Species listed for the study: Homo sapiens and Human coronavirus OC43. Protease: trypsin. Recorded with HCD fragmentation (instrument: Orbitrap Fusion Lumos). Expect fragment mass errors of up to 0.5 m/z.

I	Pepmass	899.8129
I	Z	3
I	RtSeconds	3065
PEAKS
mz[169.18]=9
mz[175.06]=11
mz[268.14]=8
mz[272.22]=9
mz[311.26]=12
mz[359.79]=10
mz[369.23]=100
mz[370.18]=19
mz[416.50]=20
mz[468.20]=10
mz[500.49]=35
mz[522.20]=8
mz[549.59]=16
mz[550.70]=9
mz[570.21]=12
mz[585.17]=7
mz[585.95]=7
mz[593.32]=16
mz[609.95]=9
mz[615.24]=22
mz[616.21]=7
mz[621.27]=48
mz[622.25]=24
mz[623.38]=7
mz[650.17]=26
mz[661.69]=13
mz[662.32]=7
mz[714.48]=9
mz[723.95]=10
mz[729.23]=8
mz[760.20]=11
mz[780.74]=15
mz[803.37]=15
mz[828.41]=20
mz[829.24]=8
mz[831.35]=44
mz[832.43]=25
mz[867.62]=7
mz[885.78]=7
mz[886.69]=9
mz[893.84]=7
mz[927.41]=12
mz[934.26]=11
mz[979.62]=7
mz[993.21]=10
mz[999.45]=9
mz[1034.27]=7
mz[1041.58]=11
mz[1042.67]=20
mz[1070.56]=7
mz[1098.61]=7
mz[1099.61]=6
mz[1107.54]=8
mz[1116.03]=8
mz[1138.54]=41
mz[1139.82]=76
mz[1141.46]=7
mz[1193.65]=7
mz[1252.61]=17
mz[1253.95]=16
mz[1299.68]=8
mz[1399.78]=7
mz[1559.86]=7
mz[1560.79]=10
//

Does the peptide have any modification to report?
Yes, it bears oxidation on M13.

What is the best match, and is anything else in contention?
1. RDLHVPIPAVAEM[Oxidation]NPNVNVFVPPR [99%]

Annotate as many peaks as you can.
y1 175.06
y2 272.22
y3 369.23
y4 468.20
y5 615.24
y7 828.41
y8 927.41
y9 1041.58
y10 1138.54
y10++ 570.21
y11 1252.61
y12 1399.78
y17++ 934.26
b4 522.20
b5 621.27
b5++ 311.26
b6++ 359.79
b7 831.35
b7++ 416.50
b9 999.45
b9++ 500.49
b10 1098.61
b12++ 650.17
b14 1559.86
b14++ 780.74
b20++ 1116.03
a5 593.32
a10 1070.56
y6 or b13-H2O++ 714.48
parent-H2O+++ 893.84
y3 M+1 370.18
y5 M+1 616.21
b5 M+1 622.25
y7 M+1 829.24
b7 M+1 832.43

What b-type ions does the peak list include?
b4, b5, b6, b7, b9, b10, b12, b14 and b20.

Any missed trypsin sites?
Uncut after R1; total 1.

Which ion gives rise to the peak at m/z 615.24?
Ion: y5. m/z: 615.24. Corresponds to the last 5 residues (FVPPR), charge 1+.

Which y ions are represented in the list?
y1, y2, y3, y4, y5, y7, y8, y9, y10, y11, y12 and y17.